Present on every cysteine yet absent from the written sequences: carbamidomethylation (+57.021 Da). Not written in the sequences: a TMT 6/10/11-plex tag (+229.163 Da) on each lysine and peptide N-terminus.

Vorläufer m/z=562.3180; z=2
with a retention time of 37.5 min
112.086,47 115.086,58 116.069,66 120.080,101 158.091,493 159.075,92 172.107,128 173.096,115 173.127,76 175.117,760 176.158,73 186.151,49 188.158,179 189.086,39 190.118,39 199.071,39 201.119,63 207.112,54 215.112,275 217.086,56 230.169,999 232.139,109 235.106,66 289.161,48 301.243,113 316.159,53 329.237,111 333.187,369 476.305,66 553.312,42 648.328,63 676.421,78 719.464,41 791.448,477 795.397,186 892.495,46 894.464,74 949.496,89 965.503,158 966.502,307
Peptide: VFSLDTGR
Reliability: high, 99%
Could also be: n/a
Formula: C47[13C]4H83N12[15N]O15 | Calculated monoisotopic mass: 1122.6236 Da | Neutral mass: 1122.621 Da | Stretches of unproven order: S3-L4
Peak identities: imm(R-NH3) (112.086) | imm(F) (120.080) | y1-NH3 (158.091) | int TG (159.075) | y1 (175.117) | int FS-CO (207.112) | y2-NH3 (215.112) | whole tag (230.169) | y2 (232.139) | int FS (235.106) | a1 (301.243) | y3-NH3 (316.159) | b1 (329.237) | y3 (333.187) | b2 (476.305) | prec-H2O++ (553.312) | y6 (648.328) | b4 (676.421) | b5 (791.448) | y7 (795.397) | b6 (892.495)

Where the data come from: Experimental condition: organism: Haematococcus pluvialis; material: extracellular vesicles from culture medium; treatment: high light (350 µmol/m2/s) and sodium acetate (45 mM) stress; extract: exosome protein extraction kit, tryptic peptides; method: TMT labelling, HPLC fractionation, LC-MS/MS. Digest: trypsin.